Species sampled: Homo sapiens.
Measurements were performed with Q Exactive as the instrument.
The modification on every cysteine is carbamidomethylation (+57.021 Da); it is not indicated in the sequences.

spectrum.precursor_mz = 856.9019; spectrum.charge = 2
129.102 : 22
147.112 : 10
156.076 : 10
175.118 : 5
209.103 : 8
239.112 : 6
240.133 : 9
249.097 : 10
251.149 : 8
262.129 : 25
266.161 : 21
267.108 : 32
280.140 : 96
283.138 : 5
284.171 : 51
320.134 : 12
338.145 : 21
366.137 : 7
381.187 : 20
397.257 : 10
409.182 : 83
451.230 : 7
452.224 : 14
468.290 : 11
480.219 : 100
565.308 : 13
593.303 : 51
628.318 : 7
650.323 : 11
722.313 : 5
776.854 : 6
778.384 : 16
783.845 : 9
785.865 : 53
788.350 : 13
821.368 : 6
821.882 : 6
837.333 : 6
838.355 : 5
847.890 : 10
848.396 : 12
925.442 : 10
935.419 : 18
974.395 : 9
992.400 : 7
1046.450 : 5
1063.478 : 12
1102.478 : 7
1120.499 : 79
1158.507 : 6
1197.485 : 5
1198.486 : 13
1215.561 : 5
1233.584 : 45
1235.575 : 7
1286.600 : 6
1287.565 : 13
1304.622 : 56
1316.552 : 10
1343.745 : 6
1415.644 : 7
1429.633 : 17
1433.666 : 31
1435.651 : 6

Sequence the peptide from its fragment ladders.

From precursor m/z 856.9019 and charge 2+, the neutral mass comes to 1711.789 Da.

The y-ion series, read from the C-terminus, with a start of 19.018 (water plus a proton):
y1 147.112: +128.094 = K
y2 284.171: +137.059 = H
y3 397.257: +113.086 = L/I
y4 468.290: +71.033 = A
y5 628.318: +160.028 = C(+57.02)
y6 788.350: +160.032 = C(+57.02)
y7 935.419: +147.069 = F
y8 1063.478: +128.059 = Q
y9 1120.499: +57.021 = G
y10 1233.584: +113.085 = L/I
y11 1304.622: +71.038 = A
y12 1433.666: +129.044 = E
Gap from the last y ion to MH+: 279.13 = an unresolved gap

b ions, from the N-terminus, starting at a proton (1.007):
b 280.140: +279.133 = an unresolved gap
b 409.182: +129.042 = E
b 480.219: +71.037 = A
b 593.303: +113.084 = L/I
b 650.323: +57.020 = G
b 778.384: +128.061 = Q
b 925.442: +147.058 = F
b 1316.552: +391.110 = an unresolved gap
b 1429.633: +113.081 = L/I
Difference between MH+ less water and the last b ion: 265.15 = a gap (could be H + K, in either order)

The steps fix (279.133 Da)EALGQFCCALHK, where a mass stands for residues that they leave open. Mass does not tell L from I, so L stands for either.

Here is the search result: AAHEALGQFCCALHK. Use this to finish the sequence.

279.133 Da is AAH, whose residues add up to 279.133.
Total: 1711.792 Da calculated, 1711.789 Da from the precursor.

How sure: 99%
Annotated peaks: y1 +K 147.112, y2 +H 284.171, y3 +L 397.257, y4 +A 468.290, y5 +C 628.318, y6 +C 788.350, y7 +F 935.419, y8 +Q 1063.478, y9 +G 1120.499, y10 +L 1233.584, y11 +A 1304.622, y12 +E 1433.666, y13 2+ +H 785.865, b3 +AAH 280.140, b4 +E 409.182, b5 +A 480.219, b6 +L 593.303, b7 +G 650.323, b8 +Q 778.384, b9 +F 925.442, b12 +CCA 1316.552, b13 +L 1429.633, b14 2+ +H 783.845, y1-H2O 129.102, y2-H2O 266.161, y8-NH3 1046.450, y12-H2O 1415.644, y13-H2O 2+ 776.854, b3-H2O 262.129, a4 381.187, a5 452.224, a6 565.308, p-H2O 2+ 847.890, int AH 209.103, int HE-CO 239.112, int HE-H2O 249.097, int LH 251.149, int HE 267.108, int AHE-H2O 320.134, int AHE 338.145, int HEAL 451.230, p-H2O 2+ isotope 848.396